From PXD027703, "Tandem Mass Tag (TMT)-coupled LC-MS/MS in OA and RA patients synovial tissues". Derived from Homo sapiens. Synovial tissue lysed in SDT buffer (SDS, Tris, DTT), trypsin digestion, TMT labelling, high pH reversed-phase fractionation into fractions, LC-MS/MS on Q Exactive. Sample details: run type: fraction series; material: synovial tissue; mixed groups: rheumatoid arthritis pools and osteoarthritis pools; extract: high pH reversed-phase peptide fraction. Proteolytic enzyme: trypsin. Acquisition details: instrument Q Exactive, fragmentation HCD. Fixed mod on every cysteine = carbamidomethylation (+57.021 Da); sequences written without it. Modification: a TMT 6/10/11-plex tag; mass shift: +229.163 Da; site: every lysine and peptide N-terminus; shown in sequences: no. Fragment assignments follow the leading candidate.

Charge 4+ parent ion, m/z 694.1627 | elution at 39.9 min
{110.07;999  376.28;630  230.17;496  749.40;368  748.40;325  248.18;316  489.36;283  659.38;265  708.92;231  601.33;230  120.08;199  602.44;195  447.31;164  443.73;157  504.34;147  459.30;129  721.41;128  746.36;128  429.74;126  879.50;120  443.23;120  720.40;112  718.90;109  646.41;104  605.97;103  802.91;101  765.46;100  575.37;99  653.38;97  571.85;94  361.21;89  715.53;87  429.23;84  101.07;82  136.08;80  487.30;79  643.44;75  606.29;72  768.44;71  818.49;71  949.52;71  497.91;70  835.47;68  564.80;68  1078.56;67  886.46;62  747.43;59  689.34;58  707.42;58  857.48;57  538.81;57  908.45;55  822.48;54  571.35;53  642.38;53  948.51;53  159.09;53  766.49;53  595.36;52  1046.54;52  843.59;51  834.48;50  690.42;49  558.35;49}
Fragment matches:
m/z 376.28: y1
m/z 447.31: y2
m/z 575.37: y3
m/z 646.41: y4
m/z 818.49: y6
m/z 538.81: b5++
m/z 595.36: b6++
m/z 659.38: b7++
m/z 708.92: b8++
m/z 765.46: b9++
m/z 822.48: b11++
m/z 879.50: b12++
m/z 558.35: y3-NH3
m/z 101.07: Q immonium
m/z 136.08: Y immonium
m/z 230.17: intact tag
Proposed peptide: DKYPNLQVIGGNVVTAAQAK, probability 99%
Chemical formula: C116[13C]12H212N29[15N]3O35; Monoisotopic mass: 2772.6106 Da; Mass error: +4.0 ppm; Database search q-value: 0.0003; Species: Homo sapiens; Observed mass: 2772.622 Da
Another precursor seems to contribute: MPLATSTDHGHNLQTVQLLIK [z=4] - y2 489.36, b3 571.35, y3 602.44, b4 642.38, y4 715.53, y5 843.59, b8 1046.54